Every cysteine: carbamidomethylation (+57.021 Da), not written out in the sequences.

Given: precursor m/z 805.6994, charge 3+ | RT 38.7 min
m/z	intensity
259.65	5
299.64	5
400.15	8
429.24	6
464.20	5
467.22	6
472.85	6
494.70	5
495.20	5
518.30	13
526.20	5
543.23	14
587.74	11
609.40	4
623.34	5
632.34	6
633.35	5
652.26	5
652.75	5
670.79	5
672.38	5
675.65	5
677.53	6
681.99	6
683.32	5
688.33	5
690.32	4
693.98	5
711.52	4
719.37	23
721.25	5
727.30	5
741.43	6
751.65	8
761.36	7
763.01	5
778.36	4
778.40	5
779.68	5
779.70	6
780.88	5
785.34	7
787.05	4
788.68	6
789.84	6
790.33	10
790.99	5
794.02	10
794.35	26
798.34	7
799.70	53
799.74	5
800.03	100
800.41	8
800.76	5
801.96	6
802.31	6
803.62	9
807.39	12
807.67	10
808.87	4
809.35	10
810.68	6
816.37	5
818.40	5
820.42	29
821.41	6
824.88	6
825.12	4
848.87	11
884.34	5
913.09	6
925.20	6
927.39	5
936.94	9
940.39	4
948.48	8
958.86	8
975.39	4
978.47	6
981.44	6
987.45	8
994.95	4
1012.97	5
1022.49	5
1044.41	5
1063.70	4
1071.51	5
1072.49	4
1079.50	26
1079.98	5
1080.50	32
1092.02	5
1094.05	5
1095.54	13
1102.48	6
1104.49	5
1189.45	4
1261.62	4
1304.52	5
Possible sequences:
1) QEN(deam)AVSHHTWEFQTSNPVFR (high)
Calculated monoisotopic mass: 2414.1040 Da | Matched intensity: 44% | Backbone bonds with an ion: 9 of 19 | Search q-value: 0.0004
Peaks accounted for: y4 518.30; y4²⁺ 259.65; y5 632.34; y6 719.37; y7 820.42; y8 948.48; y9 1095.54; y13²⁺ 824.88; y15²⁺ 936.94; y18²⁺ 1079.50; b5 543.23; b13²⁺ 798.34; b14²⁺ 848.87; y13-NH3²⁺ 816.37; y17-H2O²⁺ 1012.97; b5-NH3 526.20; b9-NH3²⁺ 494.70; b10-NH3²⁺ 587.74; b11-NH3²⁺ 652.26; b13-NH3²⁺ 789.84; b16-H2O²⁺ 940.39; precursor-H2O³⁺ 799.70; precursor-NH3³⁺ 800.03; b9-NH3²⁺ isotope 495.20

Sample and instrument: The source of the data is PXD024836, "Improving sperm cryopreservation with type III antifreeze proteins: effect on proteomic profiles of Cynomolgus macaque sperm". The sample: organism: Macaca fascicularis; material: sperm. Protein cleavage by trypsin. Instrument | timsTOF Pro.